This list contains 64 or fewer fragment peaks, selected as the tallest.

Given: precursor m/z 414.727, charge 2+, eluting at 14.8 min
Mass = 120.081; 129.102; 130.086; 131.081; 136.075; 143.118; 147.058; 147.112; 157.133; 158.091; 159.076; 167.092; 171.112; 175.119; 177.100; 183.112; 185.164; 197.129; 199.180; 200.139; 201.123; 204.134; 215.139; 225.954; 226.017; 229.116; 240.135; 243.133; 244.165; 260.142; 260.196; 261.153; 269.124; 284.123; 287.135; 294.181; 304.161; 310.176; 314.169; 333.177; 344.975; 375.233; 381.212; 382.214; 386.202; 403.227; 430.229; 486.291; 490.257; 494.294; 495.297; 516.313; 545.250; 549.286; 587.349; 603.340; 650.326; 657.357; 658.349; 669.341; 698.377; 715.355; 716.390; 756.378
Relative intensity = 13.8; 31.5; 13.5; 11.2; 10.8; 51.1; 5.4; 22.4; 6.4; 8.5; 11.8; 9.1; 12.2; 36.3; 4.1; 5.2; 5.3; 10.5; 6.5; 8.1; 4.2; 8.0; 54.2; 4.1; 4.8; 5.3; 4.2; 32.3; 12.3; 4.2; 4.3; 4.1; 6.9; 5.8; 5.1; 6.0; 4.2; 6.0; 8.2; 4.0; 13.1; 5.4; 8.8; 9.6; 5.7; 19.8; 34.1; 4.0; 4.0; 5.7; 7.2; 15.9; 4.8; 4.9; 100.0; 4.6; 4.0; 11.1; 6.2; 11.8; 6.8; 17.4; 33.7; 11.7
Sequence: LGLDPE(cam)K
Conf.: 75%
Neutral mass: 827.439 Da
Annotated peaks: {"y1-18": 129.102, "y1-17": 130.086, "a2": 143.118, "y1": 147.112, "b2": 171.112, "y2": 333.177, "b4-18": 381.212, "y3": 430.229, "y4": 545.250, "y5": 658.349, "y6": 715.355}

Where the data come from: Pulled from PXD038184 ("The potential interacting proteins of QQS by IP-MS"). Derived from Arabidopsis thaliana. Sample conditions: material: anthers; time: flower stage 12-15; extract: immunoprecipitate. Cleaved with trypsin. Fragment spectra were generated by HCD and measured on LTQ.